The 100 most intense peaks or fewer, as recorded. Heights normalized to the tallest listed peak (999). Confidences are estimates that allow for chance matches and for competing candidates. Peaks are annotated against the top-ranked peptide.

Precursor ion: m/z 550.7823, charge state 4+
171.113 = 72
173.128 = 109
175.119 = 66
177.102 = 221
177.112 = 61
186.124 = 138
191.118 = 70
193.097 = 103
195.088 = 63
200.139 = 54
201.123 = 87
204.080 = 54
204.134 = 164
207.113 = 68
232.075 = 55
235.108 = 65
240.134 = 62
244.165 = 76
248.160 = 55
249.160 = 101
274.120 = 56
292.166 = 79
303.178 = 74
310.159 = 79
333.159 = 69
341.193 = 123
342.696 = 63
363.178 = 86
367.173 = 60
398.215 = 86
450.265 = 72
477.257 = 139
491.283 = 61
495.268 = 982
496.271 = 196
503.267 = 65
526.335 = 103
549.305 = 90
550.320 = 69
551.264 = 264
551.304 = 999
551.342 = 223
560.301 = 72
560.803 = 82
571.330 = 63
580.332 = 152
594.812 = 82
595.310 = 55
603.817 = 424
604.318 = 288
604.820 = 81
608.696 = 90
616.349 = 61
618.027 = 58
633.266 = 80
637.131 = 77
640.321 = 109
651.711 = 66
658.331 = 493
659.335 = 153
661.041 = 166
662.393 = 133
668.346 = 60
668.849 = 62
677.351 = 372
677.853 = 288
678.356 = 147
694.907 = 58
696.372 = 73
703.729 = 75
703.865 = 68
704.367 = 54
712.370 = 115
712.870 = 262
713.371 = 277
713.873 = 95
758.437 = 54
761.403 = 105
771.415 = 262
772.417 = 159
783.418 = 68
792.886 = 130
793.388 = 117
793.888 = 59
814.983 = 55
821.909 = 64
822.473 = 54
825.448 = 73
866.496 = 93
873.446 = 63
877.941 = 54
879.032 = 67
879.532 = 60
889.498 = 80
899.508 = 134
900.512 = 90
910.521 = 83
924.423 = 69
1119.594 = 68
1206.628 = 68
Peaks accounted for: [(204.134, "y2 +GK"), (341.193, "y3 +H"), (398.215, "y4 +G"), (495.268, "y5 +P"), (658.331, "y6 +Y"), (771.415, "y7 +I"), (899.508, "y8 +K"), (1119.594, "y10 +GY"), (560.301, "y10 2+"), (1206.628, "y11 +S"), (603.817, "y11 2+"), (677.351, "y12 2+ +F"), (712.870, "y13 2+ +A"), (792.886, "y14 2+ +C[Carbamidomethyl]"), (877.941, "y16 2+ +GL"), (333.159, "b2 +[Carbamidomethyl]-M[Oxidation]K"), (503.267, "b4 +IG"), (616.349, "b5 +L"), (186.124, "y2-H2O"), (594.812, "y11-H2O 2+"), (668.346, "y12-H2O 2+"), (703.865, "y13-H2O 2+"), (783.418, "b7-CH4SO"), (171.113, "internal IG"), (195.088, "internal GH"), (204.080, "internal C[Carbamidomethyl]A-CO"), (207.113, "internal FS-CO"), (232.075, "internal C[Carbamidomethyl]A"), (235.108, "internal FS"), (274.120, "internal LC[Carbamidomethyl]"), (292.166, "internal YK"), (496.271, "y5 13C"), (560.803, "y10 2+ 13C"), (595.310, "y11-H2O 2+ 13C"), (604.318, "y11 2+ 13C"), (604.820, "y11 2+ 13C2"), (659.335, "y6 13C"), (668.849, "y12-H2O 2+ 13C"), (677.853, "y12 2+ 13C"), (678.356, "y12 2+ 13C2"), (704.367, "y13-H2O 2+ 13C"), (713.371, "y13 2+ 13C"), (713.873, "y13 2+ 13C2"), (772.417, "y7 13C"), (793.388, "y14 2+ 13C"), (793.888, "y14 2+ 13C2"), (900.512, "y8 13C")]
Match: [Carbamidomethyl]-M[Oxidation]KIGLC[Carbamidomethyl]AFSGYKIYPGHGK
Reliability: fair
Alternatives: M[Oxidation]K[Carbamidomethyl]IGLC[Carbamidomethyl]AFSGYKIYPGHGK (speculative)
The peaks do not settle the modification site.
Precursor neutral mass: 2199.100 Da

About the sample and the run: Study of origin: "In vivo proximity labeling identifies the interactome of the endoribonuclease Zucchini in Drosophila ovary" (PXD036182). Organism: Drosophila melanogaster. Recorded for this sample: material: ovary; genotype: transgenic Zucchini-TurboID; treatment: bait: Zucchini-TurboID; extract: streptavidin-enriched biotinylated peptides. The protease used was trypsin. Instrument = Orbitrap Eclipse; fragmentation = HCD.